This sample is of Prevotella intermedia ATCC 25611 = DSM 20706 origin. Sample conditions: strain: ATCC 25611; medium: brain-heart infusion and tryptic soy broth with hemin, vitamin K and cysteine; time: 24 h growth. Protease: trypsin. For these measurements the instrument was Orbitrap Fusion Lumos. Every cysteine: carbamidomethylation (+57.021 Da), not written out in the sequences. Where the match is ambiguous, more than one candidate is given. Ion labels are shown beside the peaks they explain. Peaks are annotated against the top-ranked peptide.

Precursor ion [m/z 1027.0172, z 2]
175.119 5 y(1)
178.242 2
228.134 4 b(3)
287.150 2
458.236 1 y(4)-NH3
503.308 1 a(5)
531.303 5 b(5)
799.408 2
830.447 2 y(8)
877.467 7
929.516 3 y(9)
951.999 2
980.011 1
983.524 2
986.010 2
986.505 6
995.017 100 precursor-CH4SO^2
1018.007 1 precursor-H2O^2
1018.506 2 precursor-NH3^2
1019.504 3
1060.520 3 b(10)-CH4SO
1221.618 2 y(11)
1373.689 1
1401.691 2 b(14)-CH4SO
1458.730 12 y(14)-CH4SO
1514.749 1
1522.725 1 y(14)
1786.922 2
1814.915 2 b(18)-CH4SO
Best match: GAVFRPGM(ox)YEVGGQINSVR - 90%
Modifications: oxidation on M8
Molecular formula: C89H141N27O27S
Share of listed intensity explained: 82%
Neutral mass: 2052.020 Da
Order taken from the database: G1-V3, F4-R5, P6-M8, Y9-E10, G12-V18